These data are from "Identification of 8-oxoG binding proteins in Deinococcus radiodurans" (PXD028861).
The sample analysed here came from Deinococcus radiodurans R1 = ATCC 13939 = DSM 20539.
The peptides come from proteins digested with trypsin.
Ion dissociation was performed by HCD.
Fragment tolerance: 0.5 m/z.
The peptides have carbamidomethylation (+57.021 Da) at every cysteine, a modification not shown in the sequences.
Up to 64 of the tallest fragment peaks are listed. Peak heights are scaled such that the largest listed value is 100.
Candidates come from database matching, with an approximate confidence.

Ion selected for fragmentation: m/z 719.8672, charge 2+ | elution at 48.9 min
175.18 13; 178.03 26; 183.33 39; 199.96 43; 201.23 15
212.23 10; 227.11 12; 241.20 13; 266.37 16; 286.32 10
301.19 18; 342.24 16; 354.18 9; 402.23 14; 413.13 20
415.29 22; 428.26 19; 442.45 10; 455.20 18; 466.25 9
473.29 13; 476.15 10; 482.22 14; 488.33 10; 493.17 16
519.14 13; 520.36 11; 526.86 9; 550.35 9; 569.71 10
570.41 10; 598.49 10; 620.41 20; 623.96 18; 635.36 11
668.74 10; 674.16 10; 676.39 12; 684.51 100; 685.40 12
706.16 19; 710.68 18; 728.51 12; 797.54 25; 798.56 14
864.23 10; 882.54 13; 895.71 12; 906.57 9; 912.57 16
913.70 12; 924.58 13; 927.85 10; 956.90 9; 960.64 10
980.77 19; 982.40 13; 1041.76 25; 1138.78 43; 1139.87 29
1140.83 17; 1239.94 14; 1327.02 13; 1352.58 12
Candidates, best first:
1. AQTPEDLPGQINR | secure
Modified residues: none
Formula: C60H99N19O22
Theoretical neutral mass: 1437.7212 Da
Precursor error: -0.9 ppm
Cleavages seen: 8 of 12
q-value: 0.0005
Protein: DNA polymerase I (polA, P52027)
Position in protein: 121-133
Organism: Deinococcus radiodurans
Residues the ladder does not order: A1-Q2, P8-Q10, I11-N12
Fragment ions:
175.18 y1
183.33 b2-NH3
199.96 b2
301.19 b3
402.23 y3
620.41 y11²⁺
684.51 y6
685.40 y6 M+1
797.54 y7
798.56 y7 M+1
912.57 y8
913.70 y8 M+1
1041.76 y9
1138.78 y10
1139.87 y10 M+1
1239.94 y11